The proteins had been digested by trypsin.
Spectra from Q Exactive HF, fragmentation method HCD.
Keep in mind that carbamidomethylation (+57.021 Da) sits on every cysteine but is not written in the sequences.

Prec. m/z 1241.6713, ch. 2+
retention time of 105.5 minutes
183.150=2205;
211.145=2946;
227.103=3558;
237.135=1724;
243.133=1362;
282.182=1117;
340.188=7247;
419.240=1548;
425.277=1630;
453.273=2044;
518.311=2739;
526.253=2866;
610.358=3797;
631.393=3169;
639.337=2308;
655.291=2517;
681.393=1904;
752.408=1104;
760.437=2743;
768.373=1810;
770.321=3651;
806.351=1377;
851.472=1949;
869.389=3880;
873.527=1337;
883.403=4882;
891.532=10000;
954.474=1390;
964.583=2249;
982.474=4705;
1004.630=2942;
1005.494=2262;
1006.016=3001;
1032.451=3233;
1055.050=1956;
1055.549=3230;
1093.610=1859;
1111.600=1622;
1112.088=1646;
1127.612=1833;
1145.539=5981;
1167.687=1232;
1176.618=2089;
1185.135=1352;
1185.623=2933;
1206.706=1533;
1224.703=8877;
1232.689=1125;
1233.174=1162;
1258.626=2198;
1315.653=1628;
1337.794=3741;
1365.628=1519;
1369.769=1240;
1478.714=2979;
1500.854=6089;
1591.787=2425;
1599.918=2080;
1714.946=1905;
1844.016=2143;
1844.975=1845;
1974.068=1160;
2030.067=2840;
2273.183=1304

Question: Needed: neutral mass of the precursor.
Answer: Computed: 2481.328 Da. Method: (m/z − 1.00728) × 2.

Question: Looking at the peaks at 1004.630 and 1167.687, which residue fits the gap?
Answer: A difference of 163.057 is observed; it matches tyrosine (Y), residue mass 163.063.

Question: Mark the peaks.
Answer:
183.150 a2+
211.145 b2+
227.103 int. PE
237.135 int. HV
243.133 y2-H2O+
282.182 int. PLA
340.188 b3+
419.240 int. PLAH
425.277 a4+
453.273 b4+
518.311 int. PLAHV
526.253 int. PELGE
610.358 y5+
631.393 int. PLAHVL
639.337 b6+
655.291 int. PELGEE
681.393 y6+
768.373 b7+
873.527 y8-H2O+
883.403 b8+
891.532 y8+
982.474 b9+
1004.630 y9+
1055.050 b19++
1055.549 b19++ isotope
1111.600 b20++
1145.539 b10+
1167.687 y10+
1185.135 y21++
1206.706 y11-H2O+
1224.703 y11+
1258.626 b11+
1315.653 b12+
1337.794 y12+
1478.714 b13+
1500.854 y13+
1591.787 b14+
1599.918 y14+
1714.946 y15+
1844.016 y16+
2030.067 y18+

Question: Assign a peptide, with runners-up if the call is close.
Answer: IPELGEEDVYIGYLPLAHVLEL
Estimated confidence: firm, 99%

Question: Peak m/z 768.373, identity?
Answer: m/z 768.373 is b7+: the first 7 residues (IPELGEE), charge 1+.